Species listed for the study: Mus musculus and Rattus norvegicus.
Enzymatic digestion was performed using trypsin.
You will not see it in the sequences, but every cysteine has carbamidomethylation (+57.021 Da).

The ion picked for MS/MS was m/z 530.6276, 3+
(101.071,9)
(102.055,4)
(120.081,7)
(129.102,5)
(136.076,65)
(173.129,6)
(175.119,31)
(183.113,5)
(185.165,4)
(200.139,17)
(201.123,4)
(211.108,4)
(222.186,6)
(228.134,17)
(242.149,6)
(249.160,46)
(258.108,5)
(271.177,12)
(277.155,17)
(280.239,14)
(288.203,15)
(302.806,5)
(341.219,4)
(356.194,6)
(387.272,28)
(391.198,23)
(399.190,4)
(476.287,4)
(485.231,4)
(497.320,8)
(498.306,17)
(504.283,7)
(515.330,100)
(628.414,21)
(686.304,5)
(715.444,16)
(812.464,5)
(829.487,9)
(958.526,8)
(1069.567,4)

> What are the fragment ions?
* 515.330 = y4+
* 136.076 = imm(Y)
* 249.160 = a2+
* 175.119 = y1+
* 387.272 = y3+
* 391.198 = b3+
* 628.414 = y5+
* 228.134 = int(LN)
* 498.306 = y4-NH3+
* 200.139 = int(LN-CO)
* 277.155 = b2+
* 715.444 = y6+
* 288.203 = y2+
* 271.177 = y2-NH3+
* 101.071 = imm(Q)
* 829.487 = y7+
* 497.320 = y4-H2O+
* 958.526 = y8+
* 504.283 = b4+
* 173.129 = int(SI-CO)
* 356.194 = int(NLQ)
* 242.149 = int(LQ)
* 258.108 = int(QE)
* 812.464 = y7-NH3+
* 183.113 = int(SI-H2O)
* 201.123 = int(SI)
* 476.287 = a4+
* 341.219 = int(LNL)
* 102.055 = imm(E)
* 1069.567 = y9-NH3+

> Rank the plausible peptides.
YLNLQENSIQVIR 99%